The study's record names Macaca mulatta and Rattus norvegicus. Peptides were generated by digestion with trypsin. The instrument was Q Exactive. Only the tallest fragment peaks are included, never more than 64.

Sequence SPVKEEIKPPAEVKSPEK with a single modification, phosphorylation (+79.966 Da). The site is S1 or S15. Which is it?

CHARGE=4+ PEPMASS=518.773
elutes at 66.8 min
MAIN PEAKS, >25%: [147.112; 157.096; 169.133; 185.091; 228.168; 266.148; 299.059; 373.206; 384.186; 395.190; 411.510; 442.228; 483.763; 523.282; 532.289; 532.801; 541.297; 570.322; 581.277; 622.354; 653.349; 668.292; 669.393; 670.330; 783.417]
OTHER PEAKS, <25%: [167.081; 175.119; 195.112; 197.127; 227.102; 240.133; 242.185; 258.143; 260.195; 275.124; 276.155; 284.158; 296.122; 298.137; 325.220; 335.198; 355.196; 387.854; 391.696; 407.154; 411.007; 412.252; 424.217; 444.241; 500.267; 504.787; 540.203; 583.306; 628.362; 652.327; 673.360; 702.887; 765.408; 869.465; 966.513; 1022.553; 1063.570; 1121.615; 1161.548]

S15 bears the modification, and the peptide is SPVKEEIKPPAEVKS(ph)PEK. Checked against y10++ at 581.277, b6+ at 670.330 and b7+ at 783.417: S15 fits, no fit for S1.

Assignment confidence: confident, 99%
What each peak is: 147.112: y1+; 157.096: a2+; 167.081: b2-H2O+; 169.133: int(PV-CO); 185.091: b2+; 195.112: int(PP); 197.127: int(PV); 227.102: int(PE); 228.168: int(VK); 242.185: int(IK); 258.143: y2-H2O+; 266.148: b3-H2O+; 276.155: y2+; 284.158: b3+; 298.137: int(PAE); 325.220: int(PVK); 335.198: y6-H3PO4++; 355.196: y3-H2O+; 373.206: y3+; 384.186: y6++; 387.854: y10+++; 395.190: int(PPAE); 412.252: b4+; 442.228: y4-H3PO4+; 483.763: y9-H3PO4++; 500.267: int(KEEI); 504.787: b9++; 523.282: b5-H2O+; 532.289: y10-H3PO4++; 540.203: y4+; 541.297: b5+; 570.322: y5-H3PO4+; 581.277: y10++; 583.306: int(PVKEE); 622.354: int(PPAEVK); 652.327: b6-H2O+; 653.349: b12++; 668.292: y5+; 669.393: y6-H3PO4+; 670.330: b6+; 702.887: b13++; 765.408: b7-H2O+; 783.417: b7+; 869.465: y8-H3PO4+; 966.513: y9-H3PO4+; 1063.570: y10-H3PO4+; 1161.548: y10+